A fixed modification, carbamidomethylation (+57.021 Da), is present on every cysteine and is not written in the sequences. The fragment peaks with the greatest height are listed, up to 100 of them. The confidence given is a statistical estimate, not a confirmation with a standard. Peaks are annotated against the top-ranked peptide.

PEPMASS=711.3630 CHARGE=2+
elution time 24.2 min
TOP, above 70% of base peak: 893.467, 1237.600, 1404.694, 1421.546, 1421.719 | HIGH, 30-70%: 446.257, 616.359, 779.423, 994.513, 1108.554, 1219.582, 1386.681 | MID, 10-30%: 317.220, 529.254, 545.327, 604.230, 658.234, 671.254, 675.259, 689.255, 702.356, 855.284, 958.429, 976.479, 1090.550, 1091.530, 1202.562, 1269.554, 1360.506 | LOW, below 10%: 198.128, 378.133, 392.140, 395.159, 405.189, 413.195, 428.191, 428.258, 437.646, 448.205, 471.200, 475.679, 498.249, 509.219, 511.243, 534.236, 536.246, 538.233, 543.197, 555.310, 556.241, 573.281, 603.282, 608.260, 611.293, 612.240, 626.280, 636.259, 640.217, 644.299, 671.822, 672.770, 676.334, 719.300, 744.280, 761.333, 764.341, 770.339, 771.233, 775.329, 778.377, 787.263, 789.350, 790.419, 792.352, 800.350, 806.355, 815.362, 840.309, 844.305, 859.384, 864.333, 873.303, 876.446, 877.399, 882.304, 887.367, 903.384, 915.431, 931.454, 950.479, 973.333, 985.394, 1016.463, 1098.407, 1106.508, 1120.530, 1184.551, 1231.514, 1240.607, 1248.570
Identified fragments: 317.220 = y3 +LGK; 446.257 = y4 +E; 545.327 = y5 +V; 616.359 = y6 +A; 779.423 = y7 +Y; 893.467 = y8 +N; 994.513 = y9 +T; 1108.554 = y10 +N; 1237.600 = y11 +E; 529.254 = b5; 806.355 = b7 +NY; 877.399 = b8 +A; 976.479 = b9 +V; 876.446 = y8-NH3; 1090.550 = y10-H2O; 1091.530 = y10-NH3; 1219.582 = y11-H2O; 511.243 = b5-H2O; 626.280 = b6-NH3; 859.384 = b8-H2O; 702.356 = precursor-H2O 2+; 1421.719 = precursor
Putative peptide: ALENTNYAVELGK 0.99
Mods: none
Formula: C62H100N16O22
Bond coverage: 9 of 12
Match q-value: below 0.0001
From protein: Fimbrin (PDIGIT_LOCUS8514, A0A9W4XKY7)
Position in protein: 511-523
Protein's organism: Periconia digitata

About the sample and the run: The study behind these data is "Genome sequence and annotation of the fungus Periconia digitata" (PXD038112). Source species: Periconia digitata. Experimental condition: strain: Y3 (CNCM I-4278); material: mycelium. Proteins were cut into peptides with trypsin. The spectra were recorded on timsTOF Pro.